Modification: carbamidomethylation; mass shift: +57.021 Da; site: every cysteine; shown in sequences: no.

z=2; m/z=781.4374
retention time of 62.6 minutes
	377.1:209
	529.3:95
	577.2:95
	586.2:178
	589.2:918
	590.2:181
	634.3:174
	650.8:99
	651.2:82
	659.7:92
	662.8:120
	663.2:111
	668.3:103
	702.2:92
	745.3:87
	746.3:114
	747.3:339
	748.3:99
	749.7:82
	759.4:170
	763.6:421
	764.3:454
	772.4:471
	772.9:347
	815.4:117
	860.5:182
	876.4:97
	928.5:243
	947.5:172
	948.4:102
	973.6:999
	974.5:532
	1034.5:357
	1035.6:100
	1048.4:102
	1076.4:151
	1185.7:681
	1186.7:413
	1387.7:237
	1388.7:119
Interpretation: GYRPDLLISSTALR
Confidence in the match: probable
Formula: C69H116N20O21
Monoisotopic mass: 1560.8624 Da
Explained intensity: 63%
Stretches of unproven order: G1-R3, P4-D5, S9-L13
Fragment ions:
377.1  b3
529.3  y5-H2O
589.2  b5
590.2  b5 isotope
634.3  y6
702.2  b6
747.3  y7
748.3  y7 isotope
772.4  precursor-H2O 2+
815.4  b7
860.5  y8
928.5  b8
973.6  y9
974.5  y9 isotope
1185.7  y11
1186.7  y11 isotope
1387.7  b13
1388.7  b13 isotope

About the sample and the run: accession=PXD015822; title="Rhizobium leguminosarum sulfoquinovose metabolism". The sample was obtained from Rhizobium cf. leguminosarum. Enzyme: trypsin. Tandem mass spectra were obtained on LTQ Orbitrap Elite by means of CID fragmentation. Fragment tolerance: 0.5 m/z.